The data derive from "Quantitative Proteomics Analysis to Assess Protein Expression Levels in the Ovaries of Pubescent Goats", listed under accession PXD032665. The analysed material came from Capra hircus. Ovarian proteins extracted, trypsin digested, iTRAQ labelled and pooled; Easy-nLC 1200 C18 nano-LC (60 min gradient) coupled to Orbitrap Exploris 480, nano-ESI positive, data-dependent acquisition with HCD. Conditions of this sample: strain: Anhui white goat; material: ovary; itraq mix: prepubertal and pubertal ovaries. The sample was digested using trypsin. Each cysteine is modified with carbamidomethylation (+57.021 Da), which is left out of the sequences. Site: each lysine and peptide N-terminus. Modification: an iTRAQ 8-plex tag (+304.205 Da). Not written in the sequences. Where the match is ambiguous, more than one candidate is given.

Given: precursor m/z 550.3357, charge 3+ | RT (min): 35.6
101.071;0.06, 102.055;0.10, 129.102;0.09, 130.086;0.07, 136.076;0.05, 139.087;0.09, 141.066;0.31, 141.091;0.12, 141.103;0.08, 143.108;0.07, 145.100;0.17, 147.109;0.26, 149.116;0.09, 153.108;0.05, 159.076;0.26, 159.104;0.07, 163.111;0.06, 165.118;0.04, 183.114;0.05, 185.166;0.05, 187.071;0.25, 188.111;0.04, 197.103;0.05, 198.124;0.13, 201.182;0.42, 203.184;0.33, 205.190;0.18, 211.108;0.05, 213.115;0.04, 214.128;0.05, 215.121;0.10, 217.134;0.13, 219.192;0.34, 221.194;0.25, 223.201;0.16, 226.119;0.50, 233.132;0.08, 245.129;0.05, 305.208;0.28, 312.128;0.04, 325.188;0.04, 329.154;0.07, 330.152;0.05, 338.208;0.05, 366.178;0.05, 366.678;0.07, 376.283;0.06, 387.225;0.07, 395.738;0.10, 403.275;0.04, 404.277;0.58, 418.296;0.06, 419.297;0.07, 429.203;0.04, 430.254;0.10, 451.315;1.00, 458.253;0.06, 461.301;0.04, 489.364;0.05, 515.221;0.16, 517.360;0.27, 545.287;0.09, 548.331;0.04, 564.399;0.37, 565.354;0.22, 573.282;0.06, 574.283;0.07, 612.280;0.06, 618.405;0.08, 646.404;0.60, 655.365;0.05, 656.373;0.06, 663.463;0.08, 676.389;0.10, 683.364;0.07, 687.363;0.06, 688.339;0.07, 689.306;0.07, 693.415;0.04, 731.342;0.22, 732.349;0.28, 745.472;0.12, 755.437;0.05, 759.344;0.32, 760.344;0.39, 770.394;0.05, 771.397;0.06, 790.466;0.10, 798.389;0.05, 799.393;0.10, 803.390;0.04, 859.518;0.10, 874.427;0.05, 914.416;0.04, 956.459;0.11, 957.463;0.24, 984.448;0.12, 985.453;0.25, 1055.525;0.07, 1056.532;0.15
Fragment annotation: 101.071 = immonium Q, 102.055 = immonium E, 376.283 = a1, 387.225 = y4-NH3++, 395.738 = y4++, 404.277 = b1, 451.315 = y1, 489.364 = a2, 517.360 = b2, 548.331 = y2-NH3, 565.354 = y2, 618.405 = a3, 646.404 = b3, 676.389 = y3-NH3, 693.415 = y3, 745.472 = b4, 790.466 = y4, 859.518 = b5
Leading candidate: VLEVNPQNK
ID confidence: good
Chemical formula: C59[13C]14H125N19[15N]2O21 | Calculated monoisotopic mass: 1647.9769 Da | Intensity explained: 27% | Bonds covered: 8 of 8 | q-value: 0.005